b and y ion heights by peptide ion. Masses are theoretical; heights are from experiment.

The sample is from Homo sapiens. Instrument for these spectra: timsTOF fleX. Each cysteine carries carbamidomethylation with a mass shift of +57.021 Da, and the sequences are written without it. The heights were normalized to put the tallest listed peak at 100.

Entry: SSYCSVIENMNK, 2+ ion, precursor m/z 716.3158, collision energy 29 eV
338.135 30 b3
392.196 55 y3
498.165 53 b4
506.239 54 y4
585.197 50 b5
635.282 81 y5
684.266 38 b6
748.366 100 y6
797.350 43 b7
847.434 30 y7
926.392 71 b8
934.466 40 y8
1040.435 34 b9
1094.497 37 y9
1171.476 55 b10
1257.560 19 y10

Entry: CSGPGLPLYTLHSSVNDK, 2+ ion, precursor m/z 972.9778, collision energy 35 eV
572.250 88 b6
649.315 77 y6
782.387 84 b8
899.458 89 y8
945.450 52 b9
1373.706 100 y12

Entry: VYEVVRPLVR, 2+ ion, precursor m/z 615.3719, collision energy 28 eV
484.324 61 y4
491.250 100 b4
746.420 60 b6
838.562 69 y7
956.556 38 b8
1055.625 85 b9

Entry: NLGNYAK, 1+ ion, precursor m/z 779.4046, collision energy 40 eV
381.213 64 y3
552.278 36 y5
562.262 100 b5
633.299 79 b6
665.362 82 y6

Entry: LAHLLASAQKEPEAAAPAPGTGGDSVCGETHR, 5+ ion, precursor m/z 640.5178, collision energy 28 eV
312.178 37 y2
380.164 46 y6(2+)
473.214 67 y8(2+)
548.355 6 b5
619.393 46 b6
666.784 46 y13(2+)
694.880 63 b13(2+)
715.310 69 y14(2+)
730.399 42 b14(2+)
759.320 36 y6
765.917 59 b15(2+)
777.462 20 b8
799.355 100 y16(2+)
801.436 26 b16(2+)
849.962 45 b17(2+)
1117.469 18 y10

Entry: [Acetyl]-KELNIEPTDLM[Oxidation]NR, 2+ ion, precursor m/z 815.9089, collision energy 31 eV
527.282 50 b4
640.366 50 b5
765.356 58 y6
769.409 100 b6
862.409 84 y7
991.451 37 y8
1082.536 34 b9
1104.535 31 y9
1218.578 9 y10

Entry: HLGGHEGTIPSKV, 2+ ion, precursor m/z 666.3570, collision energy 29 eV
430.266 81 y4
502.252 49 b5
543.350 100 y5
789.364 67 b8
902.448 62 b9
1081.564 39 y11

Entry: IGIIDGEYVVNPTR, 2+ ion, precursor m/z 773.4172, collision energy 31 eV
284.197 63 b3
373.219 61 y3
397.281 100 b4
487.262 41 y4
512.308 69 b5
586.331 37 y5
685.399 46 y6
698.372 57 b7
848.462 37 y7
861.435 45 b8
960.504 31 b9
977.505 34 y8
1034.526 46 y9
1059.572 9 b10
1149.553 11 y10
1270.668 16 b12

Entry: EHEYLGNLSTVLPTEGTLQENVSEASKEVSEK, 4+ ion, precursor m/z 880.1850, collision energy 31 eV
478.727 99 b8(2+)
559.215 31 b4
572.767 60 b10(2+)
622.301 96 b11(2+)
672.299 30 b5
678.843 100 b12(2+)
782.378 38 y14(2+)
838.921 38 y15(2+)
842.415 15 b15(2+)
843.363 24 b7
917.955 75 y17(2+)
956.447 37 b8
977.991 39 b18(2+)
982.476 30 y18(2+)
1033.000 18 y19(2+)
1081.527 90 y20(2+)
1093.537 45 y10
1138.069 31 y21(2+)
1144.527 5 b10
1238.127 31 y23(2+)
1243.595 7 b11
1281.643 75 y24(2+)
1356.654 30 b25(2+)
1356.679 44 b12